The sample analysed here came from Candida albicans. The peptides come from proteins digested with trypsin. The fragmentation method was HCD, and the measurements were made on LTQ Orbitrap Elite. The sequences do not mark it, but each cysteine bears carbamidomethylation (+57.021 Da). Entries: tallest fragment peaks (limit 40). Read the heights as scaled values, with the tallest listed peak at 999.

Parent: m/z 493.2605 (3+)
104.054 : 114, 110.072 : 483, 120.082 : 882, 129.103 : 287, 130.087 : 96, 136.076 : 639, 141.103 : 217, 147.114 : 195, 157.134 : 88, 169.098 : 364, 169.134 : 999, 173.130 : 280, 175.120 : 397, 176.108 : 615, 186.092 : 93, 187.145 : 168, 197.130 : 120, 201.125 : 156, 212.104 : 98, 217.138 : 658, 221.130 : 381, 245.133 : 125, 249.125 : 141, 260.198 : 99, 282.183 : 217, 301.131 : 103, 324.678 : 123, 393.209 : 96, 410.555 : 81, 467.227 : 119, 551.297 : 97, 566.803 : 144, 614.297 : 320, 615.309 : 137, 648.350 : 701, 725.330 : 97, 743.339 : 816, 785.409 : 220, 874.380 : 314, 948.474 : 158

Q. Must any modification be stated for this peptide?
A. No, none.

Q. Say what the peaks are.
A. 175.120 = y1, 551.297 = y4, 648.350 = y5, 324.678 = y5++, 785.409 = y6, 393.209 = y6++, 948.474 = y7, 566.803 = y9++, 410.555 = y10+++, 249.125 = b2, 221.130 = a2, 282.183 = int. PAL, 110.072 = imm(H), 120.082 = imm(F), 136.076 = imm(Y)

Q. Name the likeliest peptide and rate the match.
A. FTPALYHPNVYR (confidence 99%)
Probable co-eluting peptide: LMEFYER, 2+, precursor 494.24. Ions: 245.133 = b2, 467.227 = y3, 614.297 = y4, 743.339 = y5, 874.380 = y6